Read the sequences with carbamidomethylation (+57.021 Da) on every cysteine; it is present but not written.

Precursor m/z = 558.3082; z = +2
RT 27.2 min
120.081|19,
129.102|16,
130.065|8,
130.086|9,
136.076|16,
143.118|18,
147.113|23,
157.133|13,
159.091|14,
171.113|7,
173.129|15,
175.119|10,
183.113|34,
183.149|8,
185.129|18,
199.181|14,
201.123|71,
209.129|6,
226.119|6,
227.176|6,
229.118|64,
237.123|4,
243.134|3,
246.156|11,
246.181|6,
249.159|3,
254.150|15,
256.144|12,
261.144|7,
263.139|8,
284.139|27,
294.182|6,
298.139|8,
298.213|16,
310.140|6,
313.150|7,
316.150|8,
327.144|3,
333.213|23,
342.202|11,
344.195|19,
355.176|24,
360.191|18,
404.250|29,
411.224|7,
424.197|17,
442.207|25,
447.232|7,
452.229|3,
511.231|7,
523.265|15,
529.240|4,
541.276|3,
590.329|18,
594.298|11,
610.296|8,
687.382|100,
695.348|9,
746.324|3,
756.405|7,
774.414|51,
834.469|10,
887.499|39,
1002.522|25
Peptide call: LDLSPWASVK [0.99]
PTMs: none
Precursor error: -0.4 ppm
Intensity explained: 62%
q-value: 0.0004
Species: Homo sapiens
Measured neutral mass: 1114.602 Da
Order not shown by the fragments: none
Peak labels:
120.081|19 unassigned,
129.102|16 y1-H2O,
130.065|8 unassigned,
130.086|9 y1-NH3,
136.076|16 unassigned,
143.118|18 unassigned,
147.113|23 y1,
157.133|13 unassigned,
159.091|14 Imm-W,
171.113|7 unassigned,
173.129|15 unassigned,
175.119|10 unassigned,
183.113|34 unassigned,
183.149|8 unassigned,
185.129|18 unassigned,
199.181|14 unassigned,
201.123|71 a2,
209.129|6 unassigned,
226.119|6 unassigned,
227.176|6 unassigned,
229.118|64 b2,
237.123|4 unassigned,
243.134|3 unassigned,
246.156|11 unassigned,
246.181|6 y2,
249.159|3 unassigned,
254.150|15 unassigned,
256.144|12 int PW-CO,
261.144|7 unassigned,
263.139|8 unassigned,
284.139|27 int PW,
294.182|6 unassigned,
298.139|8 int DLS-H2O,
298.213|16 unassigned,
310.140|6 unassigned,
313.150|7 unassigned,
316.150|8 int DLS,
327.144|3 unassigned,
333.213|23 y3,
342.202|11 b3,
344.195|19 y6^2,
355.176|24 int PWA,
360.191|18 unassigned,
404.250|29 y4,
411.224|7 b4-H2O,
424.197|17 unassigned,
442.207|25 int SPWA,
447.232|7 unassigned,
452.229|3 unassigned,
511.231|7 unassigned,
523.265|15 unassigned,
529.240|4 unassigned,
541.276|3 int PWASV,
590.329|18 y5,
594.298|11 unassigned,
610.296|8 unassigned,
687.382|100 y6,
695.348|9 unassigned,
746.324|3 unassigned,
756.405|7 y7-H2O,
774.414|51 y7,
834.469|10 unassigned,
887.499|39 y8,
1002.522|25 y9

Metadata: The sample comes from Homo sapiens. Conditions of this sample: material: sputum. Digested with trypsin. MS used: Q Exactive HF.